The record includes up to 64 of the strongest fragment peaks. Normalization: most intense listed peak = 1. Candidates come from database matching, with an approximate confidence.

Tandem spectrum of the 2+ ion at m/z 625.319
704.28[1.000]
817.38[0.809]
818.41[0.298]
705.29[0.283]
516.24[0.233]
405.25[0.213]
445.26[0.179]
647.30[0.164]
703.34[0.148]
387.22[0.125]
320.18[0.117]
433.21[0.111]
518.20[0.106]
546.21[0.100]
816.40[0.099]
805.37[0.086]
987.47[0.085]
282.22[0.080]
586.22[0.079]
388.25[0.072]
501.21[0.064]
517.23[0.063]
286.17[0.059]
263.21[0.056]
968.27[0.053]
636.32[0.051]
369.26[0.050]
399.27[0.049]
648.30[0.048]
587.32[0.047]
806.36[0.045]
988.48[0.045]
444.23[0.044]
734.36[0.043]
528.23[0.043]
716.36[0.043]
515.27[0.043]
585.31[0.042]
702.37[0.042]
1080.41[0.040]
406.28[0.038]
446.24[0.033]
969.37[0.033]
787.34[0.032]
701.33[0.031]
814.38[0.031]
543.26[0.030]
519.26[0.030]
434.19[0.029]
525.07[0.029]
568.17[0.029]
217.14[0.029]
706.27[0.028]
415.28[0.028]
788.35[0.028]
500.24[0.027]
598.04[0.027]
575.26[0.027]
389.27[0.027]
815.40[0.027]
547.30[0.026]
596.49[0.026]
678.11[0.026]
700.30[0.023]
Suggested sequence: FDGILGMAYPR(+10.01) - 99%
PTMs: a heavy SILAC label on R11; Monoisotopic mass: 1248.6200 Da; Backbone bonds with an ion: 8 of 10; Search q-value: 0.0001; Protein: Cathepsin D (CTSD, P07339); Organism: Homo sapiens; Residues whose order the peaks leave open: F1-D2, P10-R11
Fragment annotation: 263.21 -> b2, 282.22 -> y2, 320.18 -> b3, 405.25 -> a4, 415.28 -> b4-H2O, 433.21 -> b4, 434.19 -> b4 isotope, 445.26 -> y3, 446.24 -> y3 isotope, 516.24 -> y4, 517.23 -> y4 isotope, 528.23 -> b5-H2O, 546.21 -> b5, 547.30 -> b5 isotope, 575.26 -> a6, 585.31 -> b6-H2O, 647.30 -> y5, 648.30 -> y5 isotope, 704.28 -> y6, 705.29 -> y6 isotope, 716.36 -> b7-H2O, 734.36 -> b7, 787.34 -> b8-H2O, 805.37 -> b8, 806.36 -> b8 isotope, 817.38 -> y7, 818.41 -> y7 isotope, 987.47 -> y9, 988.48 -> y9 isotope

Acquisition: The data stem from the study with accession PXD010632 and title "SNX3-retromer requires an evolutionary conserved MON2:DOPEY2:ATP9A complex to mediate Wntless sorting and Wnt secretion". Sample species: Homo sapiens. The sample: strain: RPE-1; material: cell lysate; extract: GFP nanotrap immunoprecipitation; silac channels: GFP (light), GFP-SNX3 (medium), GFP-SNX12 (heavy). The enzyme used for digestion was trypsin. Acquisition: CID on LTQ Orbitrap Velos. Fragment m/z values are accurate only to about 0.5.